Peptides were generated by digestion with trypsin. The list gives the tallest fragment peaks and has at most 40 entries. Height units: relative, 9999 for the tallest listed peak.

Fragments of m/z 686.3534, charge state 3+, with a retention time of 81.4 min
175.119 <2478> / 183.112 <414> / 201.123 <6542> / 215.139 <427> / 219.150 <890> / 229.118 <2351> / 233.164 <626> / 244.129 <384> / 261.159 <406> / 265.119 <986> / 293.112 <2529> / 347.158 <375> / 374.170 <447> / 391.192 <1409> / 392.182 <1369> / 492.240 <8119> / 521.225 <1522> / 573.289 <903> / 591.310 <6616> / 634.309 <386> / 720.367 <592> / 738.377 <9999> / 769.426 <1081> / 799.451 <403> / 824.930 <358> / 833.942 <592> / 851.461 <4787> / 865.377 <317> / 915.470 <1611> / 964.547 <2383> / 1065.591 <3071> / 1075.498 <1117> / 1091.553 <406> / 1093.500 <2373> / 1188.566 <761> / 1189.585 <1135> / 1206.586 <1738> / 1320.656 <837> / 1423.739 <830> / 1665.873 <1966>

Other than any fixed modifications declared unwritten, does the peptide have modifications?
Negative.

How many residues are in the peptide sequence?
The peptide has 17 residues.

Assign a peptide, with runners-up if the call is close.
DLYEIDDKTLLFVTTDR
P(correct): 0.99

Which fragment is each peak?
175.12: y1, 201.12: a2, 215.14: internal-TL, 229.12: b2, 233.16: internal-LF-CO, 244.13: internal-DK, 261.16: internal-LF, 265.12: internal-YE-CO, 293.11: internal-YE, 374.17: b3-H2O, 391.19: y3, 392.18: b3, 492.24: y4, 521.23: b4, 591.31: y5, 634.31: b5, 720.37: y6-H2O, 738.38: y6, 824.93: b14-H2O++, 833.94: b14++, 851.46: y7, 964.55: y8, 1065.59: y9, 1075.50: b9-H2O, 1093.50: b9, 1188.57: b10-H2O, 1206.59: b10, 1423.74: y12, 1665.87: y14

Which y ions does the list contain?
y1, y3, y4, y5, y6, y7, y8, y9, y12 and y14.

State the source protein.
Phosphoribosylaminoimidazole-succinocarboxamide synthase (SMACR_02892, A0A8S8ZIL8), residues 24 to 40.

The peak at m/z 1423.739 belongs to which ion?
The peak at m/z 1423.739 is y12: the last 12 residues (DDKTLLFVTTDR), charge 1+.

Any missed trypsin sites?
Yes, 1; the enzyme did not cut after K8.